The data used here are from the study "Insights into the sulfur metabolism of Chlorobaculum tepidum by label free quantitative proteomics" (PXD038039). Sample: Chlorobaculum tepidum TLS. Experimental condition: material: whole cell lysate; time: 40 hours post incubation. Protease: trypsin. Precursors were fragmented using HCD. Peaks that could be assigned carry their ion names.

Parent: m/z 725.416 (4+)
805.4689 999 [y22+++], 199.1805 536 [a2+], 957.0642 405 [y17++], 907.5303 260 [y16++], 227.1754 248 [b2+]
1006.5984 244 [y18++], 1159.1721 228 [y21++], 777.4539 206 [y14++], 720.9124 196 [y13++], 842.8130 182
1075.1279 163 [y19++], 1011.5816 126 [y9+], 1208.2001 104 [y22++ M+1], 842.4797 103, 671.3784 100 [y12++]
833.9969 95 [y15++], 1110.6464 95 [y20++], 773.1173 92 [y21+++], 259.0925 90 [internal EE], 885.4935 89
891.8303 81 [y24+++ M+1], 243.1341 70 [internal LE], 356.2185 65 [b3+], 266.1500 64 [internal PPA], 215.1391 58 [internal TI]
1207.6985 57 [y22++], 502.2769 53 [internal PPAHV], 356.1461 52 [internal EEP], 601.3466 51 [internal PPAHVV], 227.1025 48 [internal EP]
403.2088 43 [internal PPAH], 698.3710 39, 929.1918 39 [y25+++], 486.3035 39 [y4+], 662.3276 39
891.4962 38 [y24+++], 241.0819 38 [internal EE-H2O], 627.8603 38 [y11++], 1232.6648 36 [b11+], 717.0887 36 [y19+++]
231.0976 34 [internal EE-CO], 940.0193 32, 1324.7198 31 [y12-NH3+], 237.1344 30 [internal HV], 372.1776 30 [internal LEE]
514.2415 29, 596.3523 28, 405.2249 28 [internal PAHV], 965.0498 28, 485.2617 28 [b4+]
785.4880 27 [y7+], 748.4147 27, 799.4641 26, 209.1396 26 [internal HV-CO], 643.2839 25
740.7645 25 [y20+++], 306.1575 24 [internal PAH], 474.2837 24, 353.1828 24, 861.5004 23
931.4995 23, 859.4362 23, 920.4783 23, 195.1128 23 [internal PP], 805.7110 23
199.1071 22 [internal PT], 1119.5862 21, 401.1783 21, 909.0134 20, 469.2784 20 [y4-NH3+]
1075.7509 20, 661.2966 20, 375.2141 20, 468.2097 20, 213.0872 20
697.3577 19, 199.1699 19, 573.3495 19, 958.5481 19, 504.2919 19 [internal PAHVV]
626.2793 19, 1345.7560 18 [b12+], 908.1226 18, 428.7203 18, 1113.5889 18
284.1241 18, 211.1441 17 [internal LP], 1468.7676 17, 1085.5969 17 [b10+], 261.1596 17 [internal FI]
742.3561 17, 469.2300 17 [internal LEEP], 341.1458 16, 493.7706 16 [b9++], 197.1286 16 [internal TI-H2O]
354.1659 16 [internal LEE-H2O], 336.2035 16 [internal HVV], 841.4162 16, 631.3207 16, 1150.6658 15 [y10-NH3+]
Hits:
1. LLEEPPAHVVFILVSSRPESVLPTIR (confident, 99%)
Modified residues: none | Bonds covered: 18 of 25 | Protein match: DNA polymerase III, delta subunit, putative (CT1606, Q8KC20) | Position in protein: 178-203 | Stretches of unproven order: S16-R17, P18-E19, S20-L22, P23-R26